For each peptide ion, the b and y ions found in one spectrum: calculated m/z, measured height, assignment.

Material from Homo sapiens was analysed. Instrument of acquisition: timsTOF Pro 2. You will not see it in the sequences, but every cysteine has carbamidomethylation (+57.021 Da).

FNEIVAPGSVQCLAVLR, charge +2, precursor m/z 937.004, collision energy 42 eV
* 391.161(1.000) (b3)
* 504.245(0.895) (b4)
* 603.314(0.547) (b5)
* 674.351(0.834) (b6)
* 915.457(0.387) (b9)
* 1199.656(0.376) (y11)

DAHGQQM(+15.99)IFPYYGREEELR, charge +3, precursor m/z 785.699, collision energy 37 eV
* 288.203(0.742) (y2)
* 324.130(0.369) (b3)
* 444.730(0.715) (y7++)
* 509.210(0.369) (b5)
* 546.288(0.773) (y4)
* 571.258(0.698) (b10++)
* 656.320(0.187) (y10++)
* 729.854(1.000) (y11++)
* 784.304(0.520) (b7)
* 786.396(0.725) (y12++)
* 1034.447(0.467) (b17++)
* 1044.457(0.422) (b9)

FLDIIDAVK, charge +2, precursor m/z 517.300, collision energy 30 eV
* 376.187(0.671) (b3)
* 432.245(1.000) (y4)
* 545.329(0.615) (y5)
* 658.413(0.770) (y6)
* 773.440(0.932) (y7)
* 886.524(0.553) (y8)

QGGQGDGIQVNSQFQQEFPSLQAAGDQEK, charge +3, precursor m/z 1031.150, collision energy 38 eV
* 371.167(0.633) (b4)
* 543.216(0.338) (b6)
* 572.286(0.857) (y11++)
* 576.262(0.528) (y5)
* 600.237(0.491) (b7)
* 645.820(1.000) (y12++)
* 647.299(0.429) (y6)
* 713.321(0.514) (b8)
* 718.337(0.438) (y7)
* 838.400(0.814) (y15++)
* 841.380(0.862) (b9)
* 846.395(0.510) (y8)
* 911.934(0.476) (y16++)
* 940.448(0.562) (b10)
* 959.479(0.419) (y9)
* 975.963(0.819) (y17++)
* 1019.479(0.610) (y18++)
* 1046.511(0.100) (y10)
* 1054.491(0.281) (b11)
* 1076.501(0.619) (y19++)
* 1141.523(0.391) (b12)
* 1143.564(0.795) (y11)
* 1190.064(0.686) (y21++)
* 1269.582(0.610) (b13)
* 1419.675(0.271) (y13)

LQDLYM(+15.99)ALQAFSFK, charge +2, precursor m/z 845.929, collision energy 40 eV
* 242.150(0.839) (b2)
* 357.177(1.000) (b3)
* 381.213(0.566) (y3)
* 470.261(0.585) (b4)
* 528.282(0.902) (y4)
* 599.319(0.654) (y5)
* 633.324(0.605) (b5)
* 727.377(0.698) (y6)
* 780.360(0.483) (b6)
* 840.461(0.585) (y7)
* 851.397(0.537) (b7)
* 911.499(0.366) (y8)
* 964.481(0.542) (b8)
* 1058.534(0.371) (y9)
* 1092.539(0.366) (b9)
* 1221.597(0.498) (y10)
* 1334.681(0.395) (y11)
* 1449.708(0.156) (y12)